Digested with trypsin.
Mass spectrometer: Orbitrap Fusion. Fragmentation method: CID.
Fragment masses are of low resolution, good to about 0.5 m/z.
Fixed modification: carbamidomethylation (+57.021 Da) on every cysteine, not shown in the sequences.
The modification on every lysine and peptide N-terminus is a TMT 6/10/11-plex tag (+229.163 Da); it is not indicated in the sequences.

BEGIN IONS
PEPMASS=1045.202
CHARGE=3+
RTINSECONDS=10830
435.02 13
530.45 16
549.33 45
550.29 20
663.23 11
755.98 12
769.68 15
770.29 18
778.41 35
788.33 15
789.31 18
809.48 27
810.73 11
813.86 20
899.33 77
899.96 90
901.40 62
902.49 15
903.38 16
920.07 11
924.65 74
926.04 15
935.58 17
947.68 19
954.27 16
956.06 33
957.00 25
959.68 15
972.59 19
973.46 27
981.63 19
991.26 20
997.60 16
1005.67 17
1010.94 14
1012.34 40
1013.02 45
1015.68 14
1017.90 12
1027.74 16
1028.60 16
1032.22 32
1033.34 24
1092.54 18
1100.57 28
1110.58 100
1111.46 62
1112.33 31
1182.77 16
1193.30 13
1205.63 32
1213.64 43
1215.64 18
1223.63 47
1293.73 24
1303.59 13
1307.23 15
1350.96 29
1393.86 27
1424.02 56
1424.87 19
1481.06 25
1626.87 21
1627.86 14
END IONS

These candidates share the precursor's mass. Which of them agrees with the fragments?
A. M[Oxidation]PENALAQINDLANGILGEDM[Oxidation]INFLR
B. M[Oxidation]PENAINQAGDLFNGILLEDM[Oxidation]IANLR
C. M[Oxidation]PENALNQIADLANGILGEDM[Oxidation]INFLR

A

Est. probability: 99%
Fragment annotation: {"1110.58": "y9+", "899.33": "b15++", "924.65": "y7+", "901.40": "b6+", "1111.46": "y9+ isotope", "1424.02": "b24++", "1223.63": "y10+", "1013.02": "b17++", "549.33": "y4+", "1213.64": "b9+", "778.41": "b12++", "956.06": "b16++", "1205.63": "y10-H2O+", "1032.22": "b18-H2O++", "1100.57": "b8+", "1393.86": "y12+", "809.48": "y6+", "1626.87": "b13+", "813.86": "b13++", "550.29": "y4+ isotope", "972.59": "b7+", "1092.54": "y9-H2O+", "770.29": "b5-H2O+", "788.33": "b5+", "902.49": "b6+ isotope", "1627.86": "b13+ isotope", "1017.90": "y18++"}